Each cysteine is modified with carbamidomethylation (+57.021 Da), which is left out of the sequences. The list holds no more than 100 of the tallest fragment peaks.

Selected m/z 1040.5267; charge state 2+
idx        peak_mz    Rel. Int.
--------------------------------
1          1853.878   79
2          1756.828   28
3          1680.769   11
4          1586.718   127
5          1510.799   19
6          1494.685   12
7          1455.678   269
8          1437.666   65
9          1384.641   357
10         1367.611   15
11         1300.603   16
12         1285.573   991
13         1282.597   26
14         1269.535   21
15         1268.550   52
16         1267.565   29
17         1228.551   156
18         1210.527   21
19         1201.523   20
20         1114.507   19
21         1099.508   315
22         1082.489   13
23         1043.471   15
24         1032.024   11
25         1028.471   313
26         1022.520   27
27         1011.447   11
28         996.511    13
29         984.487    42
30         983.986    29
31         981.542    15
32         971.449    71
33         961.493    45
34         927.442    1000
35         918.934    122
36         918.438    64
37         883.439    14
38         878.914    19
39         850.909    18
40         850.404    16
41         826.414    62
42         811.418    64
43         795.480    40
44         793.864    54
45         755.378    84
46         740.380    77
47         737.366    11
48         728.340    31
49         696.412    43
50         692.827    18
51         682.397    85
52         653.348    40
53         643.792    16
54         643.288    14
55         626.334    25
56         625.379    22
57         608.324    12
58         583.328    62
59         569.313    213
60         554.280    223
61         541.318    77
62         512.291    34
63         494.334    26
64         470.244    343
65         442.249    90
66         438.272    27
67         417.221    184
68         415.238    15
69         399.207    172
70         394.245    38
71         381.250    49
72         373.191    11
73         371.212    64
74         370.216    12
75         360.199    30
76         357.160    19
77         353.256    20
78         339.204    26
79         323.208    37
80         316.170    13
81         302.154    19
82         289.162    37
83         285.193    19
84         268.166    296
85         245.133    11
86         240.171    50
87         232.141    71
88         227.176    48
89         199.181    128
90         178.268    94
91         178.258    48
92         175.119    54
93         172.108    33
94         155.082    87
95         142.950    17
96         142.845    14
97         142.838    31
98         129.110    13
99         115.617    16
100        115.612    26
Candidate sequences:
  IIPGLMAVGEAGCASVHGANR (confidence 99%)
Mods: only the fixed ones
Elemental formula: C87H146N28O27S2
Precursor error: +1.7 ppm
Intensity explained: 82%
Taxon: Rhizobium etli
Peak assignments:
155.082,int PG
175.119,y1
199.181,a2
227.176,b2
245.133,int LM
268.166,int IPG
289.162,y2
302.154,int GLM
316.170,int LMA
353.256,a4
360.199,y3
373.191,int GLMA
381.250,b4
399.207,int PGLM
415.238,int LMAV
417.221,y4
470.244,int PGLMA
494.334,b5
554.280,y5
569.313,int PGLMAV
625.379,b6
643.288,y13 2+
643.792,y13 2+ iso1
653.348,y6
692.827,y14 2+
696.412,b7
728.340,y15 2+
740.380,y7
793.864,y16 2+
795.480,b8
811.418,y8
850.404,y17 2+
850.909,y17 2+ iso1
878.914,y18 2+
918.438,y19-H2O 2+
918.934,y19-NH3 2+
927.442,y19 2+
971.449,y9
981.542,b10
983.986,y20 2+
984.487,y20 2+ iso1
1011.447,y10-NH3
1028.471,y10
1082.489,y11-NH3
1099.508,y11
1228.551,y12
1267.565,y13-H2O
1268.550,y13-NH3
1285.573,y13
1367.611,y14-NH3
1384.641,y14
1437.666,y15-H2O
1455.678,y15
1586.718,y16
1756.828,y18
1853.878,y19

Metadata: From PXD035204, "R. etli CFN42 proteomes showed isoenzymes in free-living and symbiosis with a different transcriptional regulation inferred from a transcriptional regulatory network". Source species: Rhizobium etli CFN 42. The sample: strain: CFN42; material: free-living cells; setting: free-living culture; time: 6 h growth; medium: minimal medium with ammonium chloride and succinate. Proteolysis was carried out with trypsin. Acquisition: HCD on LTQ.